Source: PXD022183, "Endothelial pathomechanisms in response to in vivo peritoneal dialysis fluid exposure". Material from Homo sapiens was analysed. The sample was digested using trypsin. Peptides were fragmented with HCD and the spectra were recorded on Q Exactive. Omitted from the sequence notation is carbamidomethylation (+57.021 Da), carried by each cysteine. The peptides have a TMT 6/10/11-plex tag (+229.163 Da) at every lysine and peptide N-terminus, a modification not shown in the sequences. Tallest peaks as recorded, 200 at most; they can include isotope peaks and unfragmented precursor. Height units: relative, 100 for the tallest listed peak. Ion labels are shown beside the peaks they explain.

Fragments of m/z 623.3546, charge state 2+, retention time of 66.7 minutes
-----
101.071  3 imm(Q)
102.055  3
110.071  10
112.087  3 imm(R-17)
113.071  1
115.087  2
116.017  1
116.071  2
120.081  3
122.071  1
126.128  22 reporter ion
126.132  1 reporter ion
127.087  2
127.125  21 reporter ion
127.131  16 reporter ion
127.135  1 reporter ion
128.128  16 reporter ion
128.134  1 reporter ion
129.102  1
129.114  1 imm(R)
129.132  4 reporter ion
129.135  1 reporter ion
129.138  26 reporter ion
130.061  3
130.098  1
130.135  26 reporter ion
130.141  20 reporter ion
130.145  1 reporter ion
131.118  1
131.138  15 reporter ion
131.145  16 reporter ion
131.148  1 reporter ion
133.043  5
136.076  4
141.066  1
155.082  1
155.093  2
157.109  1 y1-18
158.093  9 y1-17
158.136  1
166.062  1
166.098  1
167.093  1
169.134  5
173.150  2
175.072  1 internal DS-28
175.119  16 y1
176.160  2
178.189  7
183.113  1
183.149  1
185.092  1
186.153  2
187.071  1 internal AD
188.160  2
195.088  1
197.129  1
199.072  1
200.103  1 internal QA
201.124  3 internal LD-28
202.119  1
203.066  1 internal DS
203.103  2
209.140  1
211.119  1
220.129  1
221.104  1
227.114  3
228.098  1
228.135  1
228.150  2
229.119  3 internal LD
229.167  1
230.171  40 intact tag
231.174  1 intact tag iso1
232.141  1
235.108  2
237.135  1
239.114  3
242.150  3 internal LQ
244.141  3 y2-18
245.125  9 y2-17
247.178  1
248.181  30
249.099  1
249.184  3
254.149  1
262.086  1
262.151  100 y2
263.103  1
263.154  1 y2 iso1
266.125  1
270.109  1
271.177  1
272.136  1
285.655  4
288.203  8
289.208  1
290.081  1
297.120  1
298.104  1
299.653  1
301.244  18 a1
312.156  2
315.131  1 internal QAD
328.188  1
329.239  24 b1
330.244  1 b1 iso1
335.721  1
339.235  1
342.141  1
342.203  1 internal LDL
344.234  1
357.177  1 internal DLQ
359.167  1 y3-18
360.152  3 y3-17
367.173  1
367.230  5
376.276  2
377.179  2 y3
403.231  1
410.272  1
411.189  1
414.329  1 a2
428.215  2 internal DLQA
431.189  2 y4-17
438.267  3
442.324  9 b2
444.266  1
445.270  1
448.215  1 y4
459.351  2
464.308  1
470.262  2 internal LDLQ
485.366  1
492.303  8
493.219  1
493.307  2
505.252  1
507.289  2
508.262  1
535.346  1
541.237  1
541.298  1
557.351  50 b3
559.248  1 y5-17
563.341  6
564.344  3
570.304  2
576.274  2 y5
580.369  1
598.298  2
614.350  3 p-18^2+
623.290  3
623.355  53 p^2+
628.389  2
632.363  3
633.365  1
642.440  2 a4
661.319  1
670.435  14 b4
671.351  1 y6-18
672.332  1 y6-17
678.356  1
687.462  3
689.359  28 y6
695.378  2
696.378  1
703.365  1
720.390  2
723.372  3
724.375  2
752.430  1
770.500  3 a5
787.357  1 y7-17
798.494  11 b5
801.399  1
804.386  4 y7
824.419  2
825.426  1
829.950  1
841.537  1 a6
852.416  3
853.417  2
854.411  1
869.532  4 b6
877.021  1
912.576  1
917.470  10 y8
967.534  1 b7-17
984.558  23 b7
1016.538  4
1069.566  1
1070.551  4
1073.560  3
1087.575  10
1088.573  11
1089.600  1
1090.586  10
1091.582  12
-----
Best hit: VLDLQADSR
Match probability: 99%
Elemental formula: C50[13C]4H93N14[15N]O18; Precursor error: +1.5 ppm; Share of listed intensity explained: 69%; Bond coverage: 8 of 8; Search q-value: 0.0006; Protein's organism: Homo sapiens; Measured neutral mass: 1244.695 Da